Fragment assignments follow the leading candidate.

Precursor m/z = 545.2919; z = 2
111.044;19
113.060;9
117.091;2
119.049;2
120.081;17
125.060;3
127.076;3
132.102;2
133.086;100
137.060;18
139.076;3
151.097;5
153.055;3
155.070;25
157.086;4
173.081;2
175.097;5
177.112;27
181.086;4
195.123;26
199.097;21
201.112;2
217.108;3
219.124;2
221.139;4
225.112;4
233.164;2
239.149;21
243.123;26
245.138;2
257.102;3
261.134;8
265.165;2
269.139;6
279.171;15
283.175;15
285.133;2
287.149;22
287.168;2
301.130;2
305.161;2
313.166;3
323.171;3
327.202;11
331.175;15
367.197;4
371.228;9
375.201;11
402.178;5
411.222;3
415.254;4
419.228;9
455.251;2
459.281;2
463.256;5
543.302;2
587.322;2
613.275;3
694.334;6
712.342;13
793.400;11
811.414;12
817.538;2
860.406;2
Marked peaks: y1 = 132.102 | y2 = 279.171 | b2 = 301.130 | b3 = 402.178 | b5 = 613.275 | b6 = 712.342 | b7 = 811.414 | b6-H2O = 694.334 | b7-H2O = 793.400 | imm(F) = 120.081
Putative peptide: YHTPNVVFI [confident]
Modifications: none; Theoretical neutral mass: 1088.5655 Da; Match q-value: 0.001; From protein: Pre-mRNA-processing-splicing factor 8 (PRPF8, Q6P2Q9); Location: 332-340; Taxon: Homo sapiens; Observed mass: 1088.569 Da; Residues whose order the peaks leave open: Y1-H2, P4-N5

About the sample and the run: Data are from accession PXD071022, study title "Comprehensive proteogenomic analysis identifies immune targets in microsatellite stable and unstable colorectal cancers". The sample under study is from Homo sapiens. Sample details: material: primary tumor tissue (colon); clinical group: colorectal adenocarcinoma; extract: HLA class I peptides (W6/32 immunoprecipitation). Which protease was used? None; the peptides were measured undigested. Instrument = Orbitrap Ascend.